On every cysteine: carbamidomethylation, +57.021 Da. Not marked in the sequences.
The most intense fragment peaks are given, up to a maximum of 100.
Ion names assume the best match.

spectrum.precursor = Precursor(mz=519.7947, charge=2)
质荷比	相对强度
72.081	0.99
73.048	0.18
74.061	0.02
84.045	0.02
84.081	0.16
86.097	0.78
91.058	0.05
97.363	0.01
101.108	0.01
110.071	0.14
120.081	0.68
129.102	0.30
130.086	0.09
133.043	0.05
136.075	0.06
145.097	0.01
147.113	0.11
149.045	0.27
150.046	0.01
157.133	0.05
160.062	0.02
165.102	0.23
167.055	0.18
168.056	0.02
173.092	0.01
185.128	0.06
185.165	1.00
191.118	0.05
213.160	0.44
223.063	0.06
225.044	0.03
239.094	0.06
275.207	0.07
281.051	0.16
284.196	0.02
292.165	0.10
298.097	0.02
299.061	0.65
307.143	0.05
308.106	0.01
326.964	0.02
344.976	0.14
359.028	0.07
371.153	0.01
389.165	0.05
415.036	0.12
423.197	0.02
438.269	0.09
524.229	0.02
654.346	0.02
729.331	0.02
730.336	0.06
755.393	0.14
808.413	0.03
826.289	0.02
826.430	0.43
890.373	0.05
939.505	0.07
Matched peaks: a2 185.165, immonium V 72.081, immonium L/I 86.097, b2 213.160, y7 826.430, y1-H2O 129.102, immonium K-NH3 84.081, y6 755.393, y1 147.113, internal YK 292.165, y1-NH3 130.086, y3 438.269, y2 275.207, y8 939.505, immonium Y 136.075, internal LA 185.128, internal LA-CO 157.133, internal ATTD 389.165, y7-H2O 808.413, b3 284.196, y5 654.346, immonium T 74.061, internal AT 173.092, internal AT-CO 145.097, immonium K 101.108
Peptide call: VLATTDYKK, 99%
Formula: C47H79N11O15 | Calculated monoisotopic mass: 1037.5757 Da | Mass error: -0.8 ppm | Bonds covered: 7 of 8 | Protein match: Free methionine-R-sulfoxide reductase (msrC, P76270)

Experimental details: The sample was sourced from Escherichia coli. SLS lysis with heat and sonication, reduction, alkylation, trypsin digestion, C18 cleanup; pooled peptides split into 6 high-pH fractions for library; nanoLC C18 on Q Exactive Plus, DDA top10 for library, DIA 19 windows for samples. Conditions of this sample: run type: fraction series; material: cells; pool: peptides of all growth temperatures (37°C and 42°C); extract: high pH reversed-phase peptide fraction. The peptides result from digestion with trypsin.